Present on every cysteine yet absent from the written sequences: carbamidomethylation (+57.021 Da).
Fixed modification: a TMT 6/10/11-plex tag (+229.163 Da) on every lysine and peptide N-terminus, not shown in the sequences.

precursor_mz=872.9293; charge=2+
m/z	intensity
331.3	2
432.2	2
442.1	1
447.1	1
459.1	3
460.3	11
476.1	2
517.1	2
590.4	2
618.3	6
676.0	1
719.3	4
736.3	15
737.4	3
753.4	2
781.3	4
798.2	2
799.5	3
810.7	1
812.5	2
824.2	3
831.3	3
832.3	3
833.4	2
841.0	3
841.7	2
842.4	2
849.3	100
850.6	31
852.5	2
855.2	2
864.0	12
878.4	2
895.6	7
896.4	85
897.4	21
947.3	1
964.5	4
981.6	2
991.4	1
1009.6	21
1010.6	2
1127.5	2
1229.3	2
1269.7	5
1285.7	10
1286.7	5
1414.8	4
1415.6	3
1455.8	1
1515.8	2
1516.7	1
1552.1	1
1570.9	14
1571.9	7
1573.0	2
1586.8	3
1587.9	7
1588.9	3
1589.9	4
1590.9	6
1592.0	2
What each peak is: y5 (736.3), y6 +L (849.3), y7 +D (964.5), y8 +Y (1127.5), y10 +GT (1285.7), y11 +E (1414.8), b1 +T (331.3), b2 +E (460.3), b4 +GT (618.3), b5 +Y (781.3), b6 +D (896.4), b7 +L (1009.6), b9 +PY (1269.7), b10 +W (1455.8), b11 +D (1570.9), y3-NH3 (459.1), y5-NH3 (719.3), y6-H2O (831.3), y6-NH3 (832.3), b6-H2O (878.4), a2 (432.2), parent-H2O++ (864.0), y5 isotope (737.4), y6-NH3 isotope (833.4), b6 isotope (897.4), b7 isotope (1010.6), y10 isotope (1286.7), y11 isotope (1415.6), b11 isotope (1571.9)
Assignment: TEGTYDLPYWDR (prob. 0.99)
Calculated monoisotopic mass: 1743.8307 Da | Intensity explained: 77% | Bonds covered: 9 of 11 | Protein: Discoidin, CUB and LCCL domain-containing protein 2 (DCBLD2, Q96PD2) | Organism: Homo sapiens | Neutral mass: 1743.844 Da

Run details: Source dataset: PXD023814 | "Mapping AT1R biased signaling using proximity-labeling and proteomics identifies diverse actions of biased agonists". The sample was prepared from Homo sapiens. Doxycycline-induced AT1R-APEX cells, biotin-phenol/H2O2 labeling, TCA precipitation, streptavidin enrichment, LysC/trypsin on-bead digestion, SL-TMT labeling and pooling, Sep-Pak C18; Orbitrap Fusion / Fusion Lumos LC-MS/MS. Conditions of this sample: material: cells (streptavidin-enriched proximity-labeled proteins); genotype: doxycycline-inducible AT1R-APEX overexpression; extract: biotin-streptavidin enrichment; method: TMT multiplexed labeling, Orbitrap. The enzyme used for digestion was trypsin. Fragmentation | CID. MS2 resolution: low (0.5 m/z tolerance).